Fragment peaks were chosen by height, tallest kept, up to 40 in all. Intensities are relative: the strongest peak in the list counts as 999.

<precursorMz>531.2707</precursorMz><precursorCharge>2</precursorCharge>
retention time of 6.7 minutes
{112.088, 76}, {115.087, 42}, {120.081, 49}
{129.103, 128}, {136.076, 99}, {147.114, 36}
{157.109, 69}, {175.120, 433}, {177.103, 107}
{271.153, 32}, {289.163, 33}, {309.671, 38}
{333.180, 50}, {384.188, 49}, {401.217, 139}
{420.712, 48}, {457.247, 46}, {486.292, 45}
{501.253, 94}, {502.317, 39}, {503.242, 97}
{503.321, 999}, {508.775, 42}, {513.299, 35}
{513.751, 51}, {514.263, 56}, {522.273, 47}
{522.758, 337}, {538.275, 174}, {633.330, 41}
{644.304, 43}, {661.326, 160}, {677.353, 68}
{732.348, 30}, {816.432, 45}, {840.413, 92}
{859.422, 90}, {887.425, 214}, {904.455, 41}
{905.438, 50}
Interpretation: GFYRHPER
Posterior probability: 90%
Alternative assignments: none found
Formula: C48H68N16O12; Share of listed intensity explained: 52%; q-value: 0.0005; Observed mass: 1060.527 Da; Order not fixed by the main ion series: G1-R4, P6-E7
Fragment ions:
immonium R-NH3: 112.088
immonium F: 120.081
immonium Y: 136.076
y1-H2O: 157.109
y1: 175.120
a2: 177.103
y3-NH3: 384.188
y3: 401.217
y6-NH3++: 420.712
precursor-NH3++: 522.758
y4: 538.275
a5: 633.330
b5-NH3: 644.304
b5: 661.326
y5-NH3: 677.353
y6-NH3: 840.413
a7: 859.422
b7: 887.425

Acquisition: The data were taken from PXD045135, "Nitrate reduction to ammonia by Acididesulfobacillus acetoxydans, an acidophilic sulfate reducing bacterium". Source species: Acididesulfobacillus acetoxydans. Digestion of the proteins employed trypsin. Instrument: Orbitrap Exploris 480, HCD.